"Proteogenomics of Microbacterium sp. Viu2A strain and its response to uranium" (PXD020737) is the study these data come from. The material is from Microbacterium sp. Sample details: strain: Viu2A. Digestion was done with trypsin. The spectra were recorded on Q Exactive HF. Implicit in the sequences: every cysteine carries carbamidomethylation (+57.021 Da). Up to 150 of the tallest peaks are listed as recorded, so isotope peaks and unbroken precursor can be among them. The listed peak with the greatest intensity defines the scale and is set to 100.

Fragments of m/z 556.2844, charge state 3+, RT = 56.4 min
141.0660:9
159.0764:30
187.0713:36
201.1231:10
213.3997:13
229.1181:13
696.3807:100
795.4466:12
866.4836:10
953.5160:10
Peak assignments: y6 = 696.3807, y7 = 795.4466, y8 = 866.4836, y9 = 953.5160, b2 = 187.0713, a2 = 159.0764, internal EV-28 = 201.1231, internal EV = 229.1181
Possible sequences:
  GEVELDASAVPLHSSR, 0.90
PTMs: none; Formula: C70H115N21O26; Calculated mass: 1665.8322 Da; Mass error: -0.5 ppm; Share of listed intensity explained: 91%; Bonds covered: 5 of 15; Observed mass: 1665.831 Da; Residues the ladder does not order: G1-E2, V3-A7, P11-R16